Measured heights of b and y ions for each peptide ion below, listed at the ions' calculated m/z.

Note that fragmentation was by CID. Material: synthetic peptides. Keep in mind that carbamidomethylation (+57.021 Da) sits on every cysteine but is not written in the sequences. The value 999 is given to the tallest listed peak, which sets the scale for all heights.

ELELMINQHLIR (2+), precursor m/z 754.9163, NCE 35
243.13: 74 <b(2)+>
288.20: 123 <y(2)+>
372.18: 137 <b(3)+>
390.73: 15 <y(6)++>
401.29: 215 <y(3)+>
447.27: 44 <y(7)++>
485.26: 130 <b(4)+>
512.79: 118 <y(8)++>
538.35: 452 <y(4)+>
569.33: 376 <y(9)++>
611.32: 8 <b(10)++>
616.30: 239 <b(5)+>
633.85: 239 <y(10)++>
666.40: 258 <y(5)+>
667.86: 69 <b(11)++>
690.40: 137 <y(11)++>
729.39: 139 <b(6)+>
780.45: 999 <y(6)+>
843.43: 39 <b(7)+>
893.53: 951 <y(7)+>
971.49: 70 <b(8)+>
1024.57: 730 <y(8)+>
1108.55: 134 <b(9)+>
1137.66: 199 <y(9)+>
1221.63: 153 <b(10)+>
1266.70: 80 <y(10)+>
1334.71: 207 <b(11)+>
1379.78: 1 <y(11)+>

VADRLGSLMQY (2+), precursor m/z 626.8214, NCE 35
182.08: 21 <y(1)+>
278.17: 1 <b(5)++>
286.14: 16 <b(3)+>
306.68: 1 <b(6)++>
310.14: 184 <y(2)+>
350.19: 3 <b(7)++>
406.73: 20 <b(8)++>
441.18: 200 <y(3)+>
442.24: 110 <b(4)+>
472.26: 139 <b(9)++>
484.26: 10 <y(8)++>
536.28: 999 <b(10)++>
541.77: 13 <y(9)++>
554.26: 68 <y(4)+>
555.32: 166 <b(5)+>
577.29: 21 <y(10)++>
612.35: 140 <b(6)+>
641.30: 43 <y(5)+>
698.32: 63 <y(6)+>
699.38: 157 <b(7)+>
811.40: 49 <y(7)+>
812.46: 511 <b(8)+>
943.50: 536 <b(9)+>
967.50: 17 <y(8)+>
1071.56: 96 <b(10)+>
1082.53: 57 <y(9)+>
1153.57: 7 <y(10)+>

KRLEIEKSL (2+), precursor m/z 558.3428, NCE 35
219.13: 57 <y(2)+>
264.17: 1 <b(4)++>
285.20: 20 <b(2)+>
295.18: 6 <y(5)++>
320.71: 2 <b(5)++>
347.23: 93 <y(3)+>
385.23: 26 <b(6)++>
398.29: 13 <b(3)+>
416.24: 21 <y(7)++>
449.28: 999 <b(7)++>
476.27: 44 <y(4)+>
492.80: 739 <b(8)++>
494.30: 39 <y(8)++>
527.33: 96 <b(4)+>
589.36: 36 <y(5)+>
640.41: 110 <b(5)+>
718.40: 2 <y(6)+>
769.46: 437 <b(6)+>
831.48: 33 <y(7)+>
897.55: 182 <b(7)+>
984.58: 7 <b(8)+>
987.58: 10 <y(8)+>

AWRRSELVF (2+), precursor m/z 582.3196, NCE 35
166.09: 33 <y(1)+>
258.12: 51 <b(2)+>
265.15: 110 <y(2)+>
285.67: 66 <b(4)++>
329.18: 107 <b(5)++>
375.71: 6 <y(6)++>
393.70: 999 <b(6)++>
414.22: 65 <b(3)+>
450.25: 848 <b(7)++>
453.76: 85 <y(7)++>
499.78: 847 <b(8)++>
507.28: 20 <y(4)+>
546.80: 64 <y(8)++>
570.33: 86 <b(4)+>
594.31: 2 <y(5)+>
657.36: 16 <b(5)+>
750.41: 150 <y(6)+>
786.40: 20 <b(6)+>
899.48: 45 <b(7)+>
906.52: 10 <y(7)+>
998.55: 10 <b(8)+>

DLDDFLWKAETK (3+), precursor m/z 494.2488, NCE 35
147.11: 1 <y(1)+>
189.11: 1 <y(3)++>
229.12: 77 <b(2)+>
248.16: 15 <y(2)+>
288.67: 11 <y(5)++>
344.15: 8 <b(3)+>
377.20: 3 <y(3)+>
381.71: 17 <y(6)++>
438.25: 13 <y(7)++>
448.24: 17 <y(4)+>
459.17: 10 <b(4)+>
511.79: 12 <y(8)++>
517.25: 3 <b(8)++>
569.30: 101 <y(9)++>
576.34: 2 <y(5)+>
606.24: 3 <b(5)+>
626.81: 999 <y(10)++>
667.82: 1 <b(11)++>
683.36: 6 <y(11)++>
719.32: 3 <b(6)+>
762.41: 2 <y(6)+>
875.50: 1 <y(7)+>
905.40: 3 <b(7)+>
1022.57: 1 <y(8)+>
1033.50: 1 <b(8)+>
1104.54: 1 <b(9)+>

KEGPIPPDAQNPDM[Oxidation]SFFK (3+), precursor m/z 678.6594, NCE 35
221.13: 1 <y(3)++>
258.14: 13 <b(2)+>
263.16: 2 <b(5)++>
294.18: 15 <y(2)+>
311.68: 9 <b(6)++>
315.17: 6 <b(3)+>
338.16: 3 <y(5)++>
360.21: 5 <b(7)++>
412.22: 10 <b(4)+>
441.25: 7 <y(3)+>
444.20: 198 <y(7)++>
453.24: 26 <b(9)++>
501.22: 104 <y(8)++>
517.27: 92 <b(10)++>
525.30: 542 <b(5)+>
528.28: 18 <y(4)+>
574.29: 290 <b(11)++>
600.77: 30 <y(10)++>
622.36: 48 <b(6)+>
658.28: 29 <y(11)++>
706.81: 37 <y(12)++>
719.41: 12 <b(7)+>
755.34: 999 <y(13)++>
790.34: 68 <y(6)+>
797.36: 15 <b(15)++>
834.44: 23 <b(8)+>
860.41: 17 <y(15)++>
870.90: 10 <b(16)++>
887.40: 372 <y(7)+>
905.47: 43 <b(9)+>
944.43: 36 <b(17)++>
953.44: 8 <y(17)++>
1001.44: 111 <y(8)+>
1033.53: 57 <b(10)+>
1129.50: 5 <y(9)+>
1147.57: 45 <b(11)+>
1200.54: 1 <y(10)+>

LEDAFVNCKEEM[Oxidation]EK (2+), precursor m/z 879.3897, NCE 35
276.16: 26 <y(2)+>
358.16: 130 <b(3)+>
423.19: 140 <y(3)+>
429.20: 100 <b(4)+>
485.20: 16 <y(7)++>
539.26: 7 <b(9)++>
542.23: 27 <y(8)++>
552.23: 146 <y(4)+>
576.27: 145 <b(5)+>
591.76: 76 <y(9)++>
603.78: 20 <b(10)++>
665.29: 208 <y(10)++>
668.30: 32 <b(11)++>
675.33: 141 <b(6)+>
681.28: 235 <y(5)+>
700.81: 726 <y(11)++>
758.33: 752 <y(12)++>
789.38: 113 <b(7)+>
806.34: 58 <b(13)++>
809.37: 166 <y(6)+>
822.85: 171 <y(13)++>
949.41: 59 <b(8)+>
969.40: 272 <y(7)+>
1077.50: 66 <b(9)+>
1083.44: 999 <y(8)+>
1182.51: 631 <y(9)+>
1206.55: 214 <b(10)+>
1329.58: 260 <y(10)+>
1335.59: 201 <b(11)+>
1400.62: 46 <y(11)+>
1482.62: 89 <b(12)+>
1515.65: 56 <y(12)+>
1611.67: 67 <b(13)+>

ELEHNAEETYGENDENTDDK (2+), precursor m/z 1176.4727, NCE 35
377.17: 33 <y(3)+>
478.21: 62 <y(4)+>
509.24: 53 <b(4)+>
568.72: 7 <y(10)++>
592.26: 226 <y(5)+>
623.28: 121 <b(5)+>
637.27: 15 <b(11)++>
650.25: 10 <y(11)++>
694.32: 152 <b(6)+>
701.79: 7 <b(12)++>
721.30: 408 <y(6)+>
765.30: 12 <y(13)++>
823.36: 306 <b(7)+>
836.33: 153 <y(7)+>
950.37: 432 <y(8)+>
952.40: 325 <b(8)+>
988.39: 16 <b(17)++>
1053.45: 216 <b(9)+>
1079.41: 120 <y(9)+>
1103.42: 205 <b(19)++>
1136.43: 999 <y(10)+>
1216.51: 343 <b(10)+>
1273.53: 101 <b(11)+>
1299.50: 452 <y(11)+>
1400.54: 560 <y(12)+>
1402.58: 262 <b(12)+>
1516.62: 78 <b(13)+>
1529.59: 459 <y(13)+>
1631.65: 272 <b(14)+>
1658.63: 245 <y(14)+>
1729.67: 305 <y(15)+>
1760.69: 151 <b(15)+>
1843.71: 318 <y(16)+>
1874.73: 82 <b(16)+>
1975.78: 25 <b(17)+>

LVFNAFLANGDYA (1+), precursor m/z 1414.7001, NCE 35
539.21: 8 <y(5)+>
545.31: 39 <b(5)+>
610.25: 34 <y(6)+>
692.38: 97 <b(6)+>
723.33: 192 <y(7)+>
805.46: 239 <b(7)+>
870.40: 176 <y(8)+>
876.50: 359 <b(8)+>
941.44: 78 <y(9)+>
990.54: 174 <b(9)+>
1047.56: 138 <b(10)+>
1055.48: 61 <y(10)+>
1162.59: 630 <b(11)+>
1202.55: 163 <y(11)+>
1325.65: 999 <b(12)+>

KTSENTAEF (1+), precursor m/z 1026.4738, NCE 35
295.13: 5 <y(2)+>
317.18: 15 <b(3)+>
366.17: 17 <y(3)+>
446.22: 117 <b(4)+>
467.21: 49 <y(4)+>
560.27: 68 <b(5)+>
581.26: 21 <y(5)+>
661.32: 139 <b(6)+>
710.30: 16 <y(6)+>
732.35: 337 <b(7)+>
797.33: 31 <y(7)+>
861.39: 999 <b(8)+>
898.38: 67 <y(8)+>

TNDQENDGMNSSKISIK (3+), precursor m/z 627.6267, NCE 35
216.10: 60 <b(2)+>
230.66: 1 <y(4)++>
260.20: 1 <y(2)+>
331.12: 36 <b(3)+>
347.23: 9 <y(3)+>
381.74: 14 <y(7)++>
438.76: 29 <y(8)++>
459.18: 38 <b(4)+>
460.31: 18 <y(4)+>
504.28: 8 <y(9)++>
532.79: 110 <y(10)++>
588.23: 45 <b(5)+>
588.41: 45 <y(5)+>
590.31: 58 <y(11)++>
647.33: 280 <y(12)++>
675.44: 31 <y(6)+>
702.27: 4 <b(6)+>
711.28: 4 <b(13)++>
711.85: 379 <y(13)++>
762.47: 13 <y(7)+>
767.83: 86 <b(14)++>
775.88: 295 <y(14)++>
811.34: 11 <b(15)++>
817.30: 19 <b(7)+>
833.39: 999 <y(15)++>
867.88: 15 <b(16)++>
874.32: 15 <b(8)+>
876.51: 27 <y(8)+>
890.41: 61 <y(16)++>
1005.36: 2 <b(9)+>
1007.56: 2 <y(9)+>
1064.58: 9 <y(10)+>
1119.40: 1 <b(10)+>
1206.43: 1 <b(11)+>
1293.46: 1 <b(12)+>
1293.65: 1 <y(12)+>
1422.69: 1 <y(13)+>

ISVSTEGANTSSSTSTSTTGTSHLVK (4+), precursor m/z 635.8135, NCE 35
195.12: 2 <y(5)+++>
201.12: 18 <b(2)+>
246.18: 1 <y(2)+>
247.81: 4 <y(7)+++>
292.18: 2 <y(5)++>
300.19: 11 <b(3)+>
315.18: 1 <y(9)+++>
344.19: 5 <y(10)+++>
359.27: 9 <y(3)+>
371.22: 6 <y(7)++>
387.22: 13 <b(4)+>
421.74: 5 <y(8)++>
440.56: 4 <y(13)+++>
472.26: 22 <y(9)++>
488.27: 23 <b(5)+>
496.32: 6 <y(4)+>
498.59: 36 <y(15)+++>
515.78: 64 <y(10)++>
527.60: 3 <y(16)+++>
561.28: 37 <y(17)+++>
566.30: 10 <y(11)++>
583.36: 22 <y(5)+>
599.29: 64 <y(18)+++>
609.82: 44 <y(12)++>
617.31: 77 <b(6)+>
622.97: 999 <y(19)+++>
641.98: 4 <y(20)+++>
660.34: 31 <y(13)++>
674.34: 11 <b(7)+>
684.40: 6 <y(6)+>
684.99: 14 <y(21)+++>
703.86: 69 <y(14)++>
745.37: 14 <b(8)+>
747.38: 160 <y(15)++>
747.69: 160 <y(23)+++>
780.71: 44 <y(24)+++>
790.89: 60 <y(16)++>
809.72: 46 <y(25)+++>
841.42: 43 <y(17)++>
842.47: 27 <y(8)+>
859.42: 34 <b(9)+>
898.44: 20 <y(18)++>
933.96: 1 <y(19)++>
943.52: 7 <y(9)+>
960.46: 5 <b(10)+>
962.47: 3 <y(20)++>
1030.55: 5 <y(10)+>
1047.50: 2 <b(11)+>
1121.03: 1 <y(23)++>
1131.60: 2 <y(11)+>
1148.03: 1 <b(24)++>
1197.57: 1 <b(25)++>
1221.56: 1 <b(13)+>

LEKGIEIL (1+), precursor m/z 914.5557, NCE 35
371.23: 15 <b(3)+>
374.23: 2 <y(3)+>
428.25: 85 <b(4)+>
487.31: 2 <y(4)+>
541.33: 414 <b(5)+>
544.33: 3 <y(5)+>
670.38: 300 <b(6)+>
672.43: 324 <y(6)+>
783.46: 999 <b(7)+>
801.47: 47 <y(7)+>